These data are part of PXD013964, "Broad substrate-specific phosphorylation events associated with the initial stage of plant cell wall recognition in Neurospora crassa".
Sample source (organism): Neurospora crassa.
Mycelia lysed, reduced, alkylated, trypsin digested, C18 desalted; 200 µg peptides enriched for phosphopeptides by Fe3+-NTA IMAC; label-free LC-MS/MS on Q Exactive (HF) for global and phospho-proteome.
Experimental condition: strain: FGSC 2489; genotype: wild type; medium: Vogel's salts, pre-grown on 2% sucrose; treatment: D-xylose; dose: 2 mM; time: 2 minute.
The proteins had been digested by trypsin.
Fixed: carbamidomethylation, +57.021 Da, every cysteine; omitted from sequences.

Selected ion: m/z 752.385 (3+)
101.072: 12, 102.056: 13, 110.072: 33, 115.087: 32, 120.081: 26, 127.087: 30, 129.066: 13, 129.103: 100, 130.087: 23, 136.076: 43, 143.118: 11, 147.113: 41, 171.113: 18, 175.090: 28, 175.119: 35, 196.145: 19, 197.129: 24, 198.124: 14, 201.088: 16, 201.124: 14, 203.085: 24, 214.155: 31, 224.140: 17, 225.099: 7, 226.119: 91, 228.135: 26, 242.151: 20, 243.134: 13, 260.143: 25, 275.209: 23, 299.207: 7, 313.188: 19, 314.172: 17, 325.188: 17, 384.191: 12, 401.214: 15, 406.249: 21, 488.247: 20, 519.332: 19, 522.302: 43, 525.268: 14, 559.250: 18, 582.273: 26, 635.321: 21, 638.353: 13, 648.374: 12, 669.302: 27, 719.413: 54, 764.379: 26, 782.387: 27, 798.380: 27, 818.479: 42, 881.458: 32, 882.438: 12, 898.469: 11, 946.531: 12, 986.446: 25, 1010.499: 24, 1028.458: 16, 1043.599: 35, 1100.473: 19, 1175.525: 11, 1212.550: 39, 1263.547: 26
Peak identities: 147.113 = y1; 275.209 = y2; 406.249 = y3; 519.332 = y4; 648.374 = y5; 719.413 = y6; 818.479 = y7; 946.531 = y8; 1043.599 = y9; 522.302 = y9^2; 203.085 = b2; 582.273 = b5; 669.302 = b6; 782.387 = b7; 881.458 = b8; 1010.499 = b9; 1212.550 = b11; 129.103 = y1-H2O; 130.087 = y1-NH3; 764.379 = b7-H2O; 175.090 = a2; 314.172 = int(AEI); 325.188 = int(PQV); 525.268 = int(PQVAE); 638.353 = int(PQVAEI); 101.072 = imm. Q; 102.056 = imm. E; 110.072 = imm. H
ID: AMLEHSLVESDPQVAEIMKK
Est. probability: 99%
Elemental formula: C97H163N25O32S2
Calculated monoisotopic mass: 2254.1337 Da
Matched intensity: 50%
Cleavages seen: 15 of 19
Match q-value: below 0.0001
Source protein: Serine hydroxymethyltransferase, cytosolic (for, P34898)
Residues: 12-31
Precursor neutral mass: 2254.133 Da
Order not shown by the fragments: A1-M2, L3-H5, S10-D11